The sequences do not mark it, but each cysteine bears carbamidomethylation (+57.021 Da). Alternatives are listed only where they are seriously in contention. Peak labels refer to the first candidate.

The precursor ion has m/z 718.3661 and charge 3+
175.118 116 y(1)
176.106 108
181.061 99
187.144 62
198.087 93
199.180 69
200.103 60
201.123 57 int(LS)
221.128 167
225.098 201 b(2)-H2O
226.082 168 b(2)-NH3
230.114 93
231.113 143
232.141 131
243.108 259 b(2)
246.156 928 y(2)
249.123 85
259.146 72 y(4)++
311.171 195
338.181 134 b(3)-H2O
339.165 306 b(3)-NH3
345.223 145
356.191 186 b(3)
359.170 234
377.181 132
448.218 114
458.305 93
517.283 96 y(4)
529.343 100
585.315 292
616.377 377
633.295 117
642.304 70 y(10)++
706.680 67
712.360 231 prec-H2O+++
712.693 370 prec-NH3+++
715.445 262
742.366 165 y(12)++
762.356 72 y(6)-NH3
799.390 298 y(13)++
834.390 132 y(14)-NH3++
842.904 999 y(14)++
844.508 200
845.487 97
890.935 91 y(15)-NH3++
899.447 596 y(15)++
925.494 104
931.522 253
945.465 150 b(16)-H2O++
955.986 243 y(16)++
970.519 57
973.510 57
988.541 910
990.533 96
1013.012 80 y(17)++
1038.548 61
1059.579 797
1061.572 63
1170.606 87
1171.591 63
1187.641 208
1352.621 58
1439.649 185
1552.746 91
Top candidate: QNLLSNSLNYQVFDRDAR [near certain, 99%]
Precursor mass error: +4.8 ppm; Share of listed intensity explained: 48%; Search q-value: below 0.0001

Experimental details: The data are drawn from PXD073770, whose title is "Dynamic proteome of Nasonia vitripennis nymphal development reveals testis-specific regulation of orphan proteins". Sampled organism(s): Nasonia vitripennis. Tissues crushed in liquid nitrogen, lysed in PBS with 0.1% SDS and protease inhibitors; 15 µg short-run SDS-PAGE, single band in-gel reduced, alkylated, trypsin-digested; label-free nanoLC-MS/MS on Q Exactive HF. Digestion was done with trypsin. Source instrument: Q Exactive HF.